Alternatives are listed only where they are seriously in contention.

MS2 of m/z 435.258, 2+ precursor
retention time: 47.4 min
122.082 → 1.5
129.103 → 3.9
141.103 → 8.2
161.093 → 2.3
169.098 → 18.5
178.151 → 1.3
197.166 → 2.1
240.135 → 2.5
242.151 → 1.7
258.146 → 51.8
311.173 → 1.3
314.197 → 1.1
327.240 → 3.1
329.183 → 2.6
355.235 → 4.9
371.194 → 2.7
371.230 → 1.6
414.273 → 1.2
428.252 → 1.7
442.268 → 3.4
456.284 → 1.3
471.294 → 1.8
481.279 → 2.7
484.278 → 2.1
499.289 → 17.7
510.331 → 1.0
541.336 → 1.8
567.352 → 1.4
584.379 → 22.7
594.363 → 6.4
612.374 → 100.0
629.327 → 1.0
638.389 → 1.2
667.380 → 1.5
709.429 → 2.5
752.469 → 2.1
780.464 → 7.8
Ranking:
#1 KEALGIPAA: 0.99
Molecular formula: C39H68N10O12
Intensity explained: 92%
Cleavages seen: 7 of 8
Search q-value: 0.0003
Observed mass: 868.501 Da
Assigned peaks: y2 = 161.093 | y4 = 371.230 | y5 = 428.252 | y6 = 541.336 | b2 = 258.146 | b3 = 329.183 | b4 = 442.268 | b5 = 499.289 | b6 = 612.374 | b7 = 709.429 | b8 = 780.464 | b2-18 = 240.135 | b3-18 = 311.173 | b5-18 = 481.279 | b6-18 = 594.363 | a4 = 414.273 | a5 = 471.294 | a6 = 584.379 | a8 = 752.469 | internal-PA-28 = 141.103 | internal-PA = 169.098 | internal-ALG = 242.151 | internal-ALGI = 355.235 | internal-EALG = 371.194

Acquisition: Derived from Homo sapiens. Conditions of this sample: strain: HCT116; material: colon cancer cells. Enzyme: none (no digestion step). Recorded on Orbitrap Fusion Lumos.